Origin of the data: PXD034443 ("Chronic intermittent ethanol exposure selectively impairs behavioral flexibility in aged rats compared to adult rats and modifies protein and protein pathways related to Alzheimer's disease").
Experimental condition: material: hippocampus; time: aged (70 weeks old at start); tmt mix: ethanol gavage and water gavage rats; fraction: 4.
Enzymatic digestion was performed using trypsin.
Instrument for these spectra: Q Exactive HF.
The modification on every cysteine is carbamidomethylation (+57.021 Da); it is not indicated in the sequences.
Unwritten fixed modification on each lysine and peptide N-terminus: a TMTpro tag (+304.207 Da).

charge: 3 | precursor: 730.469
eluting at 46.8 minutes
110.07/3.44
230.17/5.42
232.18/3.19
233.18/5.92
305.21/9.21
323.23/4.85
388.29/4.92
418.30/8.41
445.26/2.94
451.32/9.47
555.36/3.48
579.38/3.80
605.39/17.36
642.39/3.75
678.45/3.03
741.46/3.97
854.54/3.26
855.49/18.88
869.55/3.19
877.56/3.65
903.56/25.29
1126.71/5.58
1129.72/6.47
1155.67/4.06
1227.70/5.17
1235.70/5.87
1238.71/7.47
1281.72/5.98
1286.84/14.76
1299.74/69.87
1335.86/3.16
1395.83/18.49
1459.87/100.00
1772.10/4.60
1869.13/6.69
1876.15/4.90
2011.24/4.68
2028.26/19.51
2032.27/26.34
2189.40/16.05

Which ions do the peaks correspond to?
y1 at 451.32, y2 at 579.38, y3 at 678.45, y5 at 903.56, y6 at 1335.86, y10 at 1772.10, b1 at 418.30, b2 at 555.36, b3 at 642.39, b4 at 741.46, b5 at 854.54, b6 at 1286.84, prec at 2189.40, imm(H) at 110.07, tag ion at 305.21

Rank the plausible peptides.
#1 LHSVLKPQVQK (0.99)